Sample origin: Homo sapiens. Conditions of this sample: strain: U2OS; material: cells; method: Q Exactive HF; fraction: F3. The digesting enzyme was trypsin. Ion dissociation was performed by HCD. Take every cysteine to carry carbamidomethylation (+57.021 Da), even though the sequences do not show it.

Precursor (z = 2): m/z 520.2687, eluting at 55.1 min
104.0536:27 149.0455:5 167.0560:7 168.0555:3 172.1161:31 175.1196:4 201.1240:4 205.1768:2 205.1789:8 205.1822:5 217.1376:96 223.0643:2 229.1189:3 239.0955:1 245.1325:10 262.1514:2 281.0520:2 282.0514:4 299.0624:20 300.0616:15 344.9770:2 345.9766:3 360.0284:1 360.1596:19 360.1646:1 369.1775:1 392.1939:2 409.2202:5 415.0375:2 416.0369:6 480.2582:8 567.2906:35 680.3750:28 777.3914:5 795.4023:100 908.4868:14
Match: MIDLSAFSR (prob. 99%)
Molecular formula: C45H74N12O14S; Precursor mass error: +5.8 ppm; Matched intensity: 75%; Bond coverage: 8 of 8; From protein: Zinc finger protein 710 (ZNF710, Q8N1W2); Protein positions: 158-166; Neutral mass: 1038.523 Da; Order not fixed by the main ion series: none
Interpreted peaks: 104.0536 (imm(M)), 175.1196 (y1), 201.1240 (int LS), 217.1376 (a2), 229.1189 (int ID), 245.1325 (b2), 262.1514 (y2), 360.1596 (b3), 392.1939 (y3-NH3), 409.2202 (y3), 480.2582 (y4), 567.2906 (y5), 680.3750 (y6), 777.3914 (y7-H2O), 795.4023 (y7), 908.4868 (y8)